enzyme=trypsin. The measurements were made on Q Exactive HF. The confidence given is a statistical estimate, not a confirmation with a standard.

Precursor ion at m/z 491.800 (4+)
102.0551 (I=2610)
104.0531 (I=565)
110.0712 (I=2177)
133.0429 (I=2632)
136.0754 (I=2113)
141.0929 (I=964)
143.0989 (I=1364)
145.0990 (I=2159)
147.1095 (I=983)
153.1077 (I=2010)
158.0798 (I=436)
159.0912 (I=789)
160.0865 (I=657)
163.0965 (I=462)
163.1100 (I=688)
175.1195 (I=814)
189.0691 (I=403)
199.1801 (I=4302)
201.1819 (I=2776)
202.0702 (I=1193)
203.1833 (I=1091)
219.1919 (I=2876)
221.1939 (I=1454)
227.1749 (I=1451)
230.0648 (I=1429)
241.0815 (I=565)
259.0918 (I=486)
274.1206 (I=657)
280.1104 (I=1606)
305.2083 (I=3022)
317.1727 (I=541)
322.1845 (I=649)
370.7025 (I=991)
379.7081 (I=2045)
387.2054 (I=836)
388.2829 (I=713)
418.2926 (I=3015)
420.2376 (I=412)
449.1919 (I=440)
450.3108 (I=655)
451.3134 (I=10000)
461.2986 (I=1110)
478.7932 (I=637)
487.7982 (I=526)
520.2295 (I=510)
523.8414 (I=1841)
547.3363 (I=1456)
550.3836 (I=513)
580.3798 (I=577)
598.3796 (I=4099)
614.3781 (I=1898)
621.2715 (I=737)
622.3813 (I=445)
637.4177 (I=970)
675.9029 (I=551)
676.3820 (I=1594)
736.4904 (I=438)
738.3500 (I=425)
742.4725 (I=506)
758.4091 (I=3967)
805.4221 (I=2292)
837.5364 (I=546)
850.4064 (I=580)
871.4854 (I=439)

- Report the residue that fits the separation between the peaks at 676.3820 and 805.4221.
  For a gap of 129.0401, the match is glutamate (E), with residue mass 129.0426.

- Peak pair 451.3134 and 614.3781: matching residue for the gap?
  They sit 163.0647 apart, and that matches tyrosine (Y) (residue mass 163.0633).

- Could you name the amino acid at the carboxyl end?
  K (lysine).

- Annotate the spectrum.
  102.0551 is imm E | 136.0754 is imm Y | 305.2083 is cleaved tag | 418.2926 is b1 | 451.3134 is y1 | 523.8414 is y3++ | 547.3363 is b2 | 580.3798 is y4++ | 614.3781 is y2 | 675.9029 is b6++ | 676.3820 is b3 | 805.4221 is b4

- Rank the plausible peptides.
  [+304.2054]-LEEEIK[+304.2054]YK[+304.2054]
ID confidence: 99%

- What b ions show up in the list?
  b1, b2, b3, b4 and b6.

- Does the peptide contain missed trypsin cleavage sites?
  Total missed: 1 (after K6).

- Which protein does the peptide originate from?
  Moesin/ezrin/radixin homolog 1 (C7M84_007868, A0A3R7ST02), residues 411 to 418; number of other genes with the same peptide: 1.

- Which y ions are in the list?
  y1, y2, y3 and y4.